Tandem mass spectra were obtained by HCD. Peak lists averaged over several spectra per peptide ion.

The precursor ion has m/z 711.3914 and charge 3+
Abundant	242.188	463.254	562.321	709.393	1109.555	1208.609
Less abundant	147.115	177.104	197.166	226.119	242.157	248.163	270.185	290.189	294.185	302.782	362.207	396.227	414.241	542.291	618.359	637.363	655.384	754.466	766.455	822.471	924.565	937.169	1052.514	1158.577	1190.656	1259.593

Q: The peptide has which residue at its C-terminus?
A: Residue: lysine (K).

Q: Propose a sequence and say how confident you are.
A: [Carbamidomethyl]-VLGDKIQLVGDDLFVTNTK
Probability correct: 98%

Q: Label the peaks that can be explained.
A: 242.188 = a2+, 463.254 = y4+, 709.393 = y6+, 1109.555 = y10+, 562.321 = y5+, 1208.609 = y11+, 270.185 = b2+, 362.207 = y3+, 822.471 = y7+, 924.565 = b8+, 1052.514 = y9+, 414.241 = internal LGDK, 147.115 = y1+, 248.163 = y2+